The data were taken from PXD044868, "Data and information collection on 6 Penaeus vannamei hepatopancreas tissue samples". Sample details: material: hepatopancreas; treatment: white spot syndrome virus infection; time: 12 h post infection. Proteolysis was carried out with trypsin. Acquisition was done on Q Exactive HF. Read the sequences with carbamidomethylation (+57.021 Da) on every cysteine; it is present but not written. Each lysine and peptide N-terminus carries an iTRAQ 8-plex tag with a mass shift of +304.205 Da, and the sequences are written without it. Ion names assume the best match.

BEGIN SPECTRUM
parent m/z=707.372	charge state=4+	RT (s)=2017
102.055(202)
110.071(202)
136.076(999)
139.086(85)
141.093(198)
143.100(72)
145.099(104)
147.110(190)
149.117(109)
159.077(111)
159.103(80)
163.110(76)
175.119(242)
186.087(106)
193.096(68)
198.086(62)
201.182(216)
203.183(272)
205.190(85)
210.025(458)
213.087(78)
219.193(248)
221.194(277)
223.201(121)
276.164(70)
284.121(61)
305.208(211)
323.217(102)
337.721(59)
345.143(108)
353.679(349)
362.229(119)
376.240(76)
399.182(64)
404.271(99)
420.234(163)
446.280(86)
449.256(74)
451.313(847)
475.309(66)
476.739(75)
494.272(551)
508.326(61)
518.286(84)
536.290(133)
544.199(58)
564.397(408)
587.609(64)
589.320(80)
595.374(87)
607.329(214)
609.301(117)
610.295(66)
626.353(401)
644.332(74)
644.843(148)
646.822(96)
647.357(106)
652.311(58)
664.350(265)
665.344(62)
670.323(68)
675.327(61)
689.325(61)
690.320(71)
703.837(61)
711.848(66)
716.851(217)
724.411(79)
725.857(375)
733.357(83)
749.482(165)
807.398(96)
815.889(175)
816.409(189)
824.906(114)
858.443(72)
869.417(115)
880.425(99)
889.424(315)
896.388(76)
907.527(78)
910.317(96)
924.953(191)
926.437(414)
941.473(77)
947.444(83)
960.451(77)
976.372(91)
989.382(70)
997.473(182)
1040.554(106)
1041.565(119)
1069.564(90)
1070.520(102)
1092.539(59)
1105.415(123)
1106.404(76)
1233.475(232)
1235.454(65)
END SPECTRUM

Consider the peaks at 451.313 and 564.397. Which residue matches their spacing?
For a gap of 113.084, the match is leucine or isoleucine (L/I), with residue mass 113.084.

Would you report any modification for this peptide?
The answer is no.

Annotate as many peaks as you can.
451.313 [y1], 564.397 [y2], 749.482 [y4], 907.527 [y6], 420.234 [b1], 670.323 [b3], 941.473 [b6], 1040.554 [b7], 589.320 [b8^2+], 646.822 [b9^2+], 675.327 [b10^2+], 725.857 [b11^2+], 824.906 [b13^2+], 889.424 [b14^2+], 924.953 [b15^2+], 960.451 [b16^2+], 816.409 [y14-18^2+], 652.311 [b3-18], 716.851 [b11-18^2+], 815.889 [b13-18^2+], 880.425 [b14-18^2+], 399.182 [int(PTEA)], 102.055 [immonium E], 110.071 [immonium H], 136.076 [immonium Y], 305.208 [tag ion], 1041.565 [b7 M+1]

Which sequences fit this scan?
DYSLTGVHDGTPTEAAGTGQLK
Probability correct: 0.99

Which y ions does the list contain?
y1, y2, y4 and y6.

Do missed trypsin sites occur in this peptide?
Zero missed sites.

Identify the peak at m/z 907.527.
m/z 907.527: y6, the last 6 residues (GTGQLK), charge 1+.

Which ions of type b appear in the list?
b1, b3, b6, b7, b8, b9, b10, b11, b13, b14, b15 and b16.